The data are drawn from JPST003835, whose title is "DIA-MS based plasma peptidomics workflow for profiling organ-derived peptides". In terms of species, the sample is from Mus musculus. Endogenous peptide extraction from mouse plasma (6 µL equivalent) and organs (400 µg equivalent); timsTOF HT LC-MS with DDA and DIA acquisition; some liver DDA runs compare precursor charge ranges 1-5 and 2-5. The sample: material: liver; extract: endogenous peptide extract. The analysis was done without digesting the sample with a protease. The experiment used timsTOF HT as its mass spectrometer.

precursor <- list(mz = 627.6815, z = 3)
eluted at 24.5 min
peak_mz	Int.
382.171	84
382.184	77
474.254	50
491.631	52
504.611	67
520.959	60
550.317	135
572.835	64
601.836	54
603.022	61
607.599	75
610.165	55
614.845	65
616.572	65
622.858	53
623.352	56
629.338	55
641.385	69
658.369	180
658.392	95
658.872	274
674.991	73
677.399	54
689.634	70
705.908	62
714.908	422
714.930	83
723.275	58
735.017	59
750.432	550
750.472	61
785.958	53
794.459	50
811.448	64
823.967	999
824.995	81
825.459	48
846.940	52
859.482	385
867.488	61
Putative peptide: YAFALAGNKAKRSELLE
P(correct): 0.90
Lower-ranked matches: -
Formula: C85H137N23O25
Source protein: Pregnancy zone protein (Pzp, Q61838)
Protein's organism: Mus musculus
Precursor neutral mass: 1880.023 Da
Assignments:
- 622.858: y11++
- 658.369: y12++
- 714.908: y13++
- 750.432: y14++
- 823.967: y15++
- 859.482: y16++
- 382.171: b3+
- 867.488: b16++
- 705.908: y13-H2O++
- 658.872: y12++ M+1